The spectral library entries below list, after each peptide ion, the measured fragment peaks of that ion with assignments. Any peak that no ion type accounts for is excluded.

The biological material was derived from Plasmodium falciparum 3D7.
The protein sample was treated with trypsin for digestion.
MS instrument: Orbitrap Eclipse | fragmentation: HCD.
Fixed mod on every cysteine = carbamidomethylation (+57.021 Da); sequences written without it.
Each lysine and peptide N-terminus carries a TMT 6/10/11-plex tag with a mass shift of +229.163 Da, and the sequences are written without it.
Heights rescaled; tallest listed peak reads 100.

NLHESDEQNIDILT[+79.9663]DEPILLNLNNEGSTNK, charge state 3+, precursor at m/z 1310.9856
1524.714:8 b11
1319.674:5 y10
1296.603:8 b9
1182.559:7 b8
1092.549:8 y8
1075.529:4 y8-NH3
1054.501:12 b7
978.505:7 y7
925.456:20 b6
864.462:7 y6
810.431:6 b5
762.861:13 b11(2+)
754.351:9 b11-NH3(2+)
735.421:20 y5
723.399:22 b4
705.347:5 b10(2+)
678.399:6 y4
648.805:13 b9(2+)
640.294:9 b9-NH3(2+)
594.356:21 b3
591.784:14 b8(2+)
591.367:10 y3
566.361:8 a3
527.754:14 b7(2+)
490.319:16 y2
463.233:23 b6(2+)
457.297:27 b2
454.229:5 b6-H2O(2+)
429.303:11 a2
405.719:4 b5(2+)
376.276:34 y1
362.203:6 b4(2+)
344.213:21 b1
324.228:11 int(PIL)
230.170:100 intact tag
228.134:8 int(NI)
227.175:4 int(IL)
211.144:15 int(PI)
200.139:5 int(NI-CO)
183.149:20 int(PI-CO)
110.071:6 imm. H
Assignment confidence: 99%

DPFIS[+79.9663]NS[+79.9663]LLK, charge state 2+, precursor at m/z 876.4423
785.510:3 y5-H3PO4
702.403:5 b4
674.406:4 a4
671.466:8 y4-H3PO4
602.443:3 y3
589.318:11 b3
561.323:9 a3
489.360:10 y2
442.250:4 b2
376.276:49 y1
345.197:62 b1
230.170:100 intact tag
120.081:11 imm. F
Assignment confidence: 99%

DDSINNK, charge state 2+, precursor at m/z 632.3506
919.504:12 y6
888.425:11 b6
860.431:4 a6
804.478:26 y5
774.383:19 b5
746.388:6 a5
717.445:7 y4
660.340:17 b4
642.330:3 b4-H2O
623.838:10 precursor-NH3(2+)
623.345:7 precursor-H2O(2+)
604.362:27 y3
587.335:5 y3-NH3
547.256:36 b3
529.246:4 b3-H2O
519.261:9 a3
490.319:15 y2
473.292:5 y2-NH3
460.224:63 b2
376.276:28 y1
345.197:23 b1
230.170:100 intact tag
Assignment confidence: 99%

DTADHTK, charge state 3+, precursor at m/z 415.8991
632.309:67 b4
614.383:3 y3
596.371:3 y3-H2O
517.282:17 b3
489.287:9 a3
477.323:47 y2
459.313:5 y2-H2O
446.245:25 b2
428.234:4 b2-H2O
426.706:2 b6-H2O(2+)
418.250:11 a2
409.896:3 precursor-H2O(3+)
385.188:5 b5(2+)
376.276:42 y1
376.183:2 b5-H2O(2+)
356.203:2 y4-H2O(2+)
345.197:24 b1
317.202:2 a1
307.695:2 y3(2+)
298.690:5 y3-H2O(2+)
253.093:5 int(DH)
239.114:4 int(HT)
230.170:52 intact tag
225.098:3 int(DH-CO)
110.071:100 imm. H
Assignment confidence: 99%